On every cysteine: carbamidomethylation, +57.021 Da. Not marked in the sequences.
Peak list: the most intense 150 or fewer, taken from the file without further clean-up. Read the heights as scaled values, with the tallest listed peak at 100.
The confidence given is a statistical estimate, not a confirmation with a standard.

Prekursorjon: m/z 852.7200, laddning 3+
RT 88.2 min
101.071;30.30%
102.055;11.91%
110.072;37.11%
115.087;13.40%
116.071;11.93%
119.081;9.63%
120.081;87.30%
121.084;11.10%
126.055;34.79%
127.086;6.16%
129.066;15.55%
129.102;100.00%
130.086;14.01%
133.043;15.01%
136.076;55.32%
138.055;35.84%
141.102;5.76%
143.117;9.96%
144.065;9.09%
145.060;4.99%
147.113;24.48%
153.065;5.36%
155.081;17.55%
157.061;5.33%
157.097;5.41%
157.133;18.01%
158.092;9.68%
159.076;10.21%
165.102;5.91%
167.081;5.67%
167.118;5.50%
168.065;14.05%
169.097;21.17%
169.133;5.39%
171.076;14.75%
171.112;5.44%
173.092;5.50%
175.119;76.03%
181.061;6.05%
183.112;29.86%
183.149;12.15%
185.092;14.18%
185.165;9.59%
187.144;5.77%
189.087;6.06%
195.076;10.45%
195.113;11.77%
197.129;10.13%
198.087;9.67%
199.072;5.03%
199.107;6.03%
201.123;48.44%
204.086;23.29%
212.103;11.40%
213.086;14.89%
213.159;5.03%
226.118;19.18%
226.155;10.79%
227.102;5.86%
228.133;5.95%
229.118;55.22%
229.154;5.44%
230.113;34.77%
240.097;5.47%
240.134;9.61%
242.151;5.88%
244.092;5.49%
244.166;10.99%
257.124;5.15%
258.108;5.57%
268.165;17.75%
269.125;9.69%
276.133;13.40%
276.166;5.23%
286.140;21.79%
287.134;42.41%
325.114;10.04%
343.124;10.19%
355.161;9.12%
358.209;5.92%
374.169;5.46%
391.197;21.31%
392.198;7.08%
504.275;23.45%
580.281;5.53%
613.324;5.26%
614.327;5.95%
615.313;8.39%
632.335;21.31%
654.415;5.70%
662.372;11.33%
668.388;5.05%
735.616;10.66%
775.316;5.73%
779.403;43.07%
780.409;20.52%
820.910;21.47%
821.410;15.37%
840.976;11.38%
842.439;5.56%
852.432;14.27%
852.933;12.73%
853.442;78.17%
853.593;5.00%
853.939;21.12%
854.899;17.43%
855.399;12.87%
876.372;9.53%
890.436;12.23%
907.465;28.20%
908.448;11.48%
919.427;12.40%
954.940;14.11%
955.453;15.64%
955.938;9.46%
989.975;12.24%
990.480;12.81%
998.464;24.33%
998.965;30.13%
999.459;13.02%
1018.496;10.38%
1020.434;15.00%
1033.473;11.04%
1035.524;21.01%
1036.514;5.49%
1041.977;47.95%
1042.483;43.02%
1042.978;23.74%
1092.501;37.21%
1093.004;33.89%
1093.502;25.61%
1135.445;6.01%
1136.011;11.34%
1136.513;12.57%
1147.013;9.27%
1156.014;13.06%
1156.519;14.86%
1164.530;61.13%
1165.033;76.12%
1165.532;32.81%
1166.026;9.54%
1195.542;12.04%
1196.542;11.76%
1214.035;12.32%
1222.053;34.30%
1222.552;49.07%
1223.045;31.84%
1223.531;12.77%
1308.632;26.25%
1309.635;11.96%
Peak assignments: 101.071 imm. Q, 102.055 imm. E, 120.081 imm. F, 121.084 imm. F M+1, 133.043 imm. C(cam), 145.060 int GS, 158.092 y1-NH3, 159.076 int SA, 171.076 int ST-H2O, 175.119 y1, 189.087 int ST, 201.123 a2, 229.118 b2, 242.151 int QL, 257.124 int QQ, 276.133 int QF, 286.140 b3, 287.134 y2-NH3, 355.161 b4-H2O, 374.169 y3-NH3, 391.197 y3, 392.198 y3 M+1, 504.275 y4, 614.327 y5-H2O, 615.313 y5-NH3, 632.335 y5, 779.403 y6, 780.409 y6 M+1, 854.899 y13^2+, 855.399 y13^2+ M+1, 890.436 y7-NH3, 907.465 y7, 919.427 y14^2+, 954.940 y15^2+, 998.464 y16^2+, 998.965 y16^2+ M+1, 999.459 y16^2+ M+2, 1018.496 y8-NH3, 1033.473 y17-NH3^2+, 1035.524 y8, 1041.977 y17^2+, 1042.483 y17^2+ M+1, 1042.978 y17^2+ M+2, 1092.501 y18^2+, 1093.004 y18^2+ M+1, 1093.502 y18^2+ M+2, 1136.011 y19^2+, 1136.513 y19^2+ M+1, 1156.014 y20-NH3^2+, 1156.519 y20-NH3^2+ M+1, 1164.530 y20^2+, 1165.033 y20^2+ M+1, 1165.532 y20^2+ M+2, 1166.026 y20^2+ M+3, 1195.542 y9, 1196.542 y9 M+1, 1222.053 y21^2+, 1222.552 y21^2+ M+1, 1223.045 y21^2+ M+2, 1308.632 y10, 1309.635 y10 M+1
Rank 1: IDGSTSSAEREDLCQQFQLSER [90%]
Monoisotopic mass: 2555.1558 Da
Precursor error: -6.9 ppm
Source protein: SWI/SNF-related matrix-associated actin-dependent regulator of chromatin subfamily A-like protein 1 (SMARCAL1, Q9NZC9)
Residues: 755-776
Stretches of unproven order: R10-D12, S20-E21

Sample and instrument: Taxon: Homo sapiens. Sample details: material: peripheral blood mononuclear cells; treatment: untreated control; extract: nuclear proteins; method: Q Exactive LC-MS/MS. Protein digestion was performed with trypsin. Fragmentation used: HCD.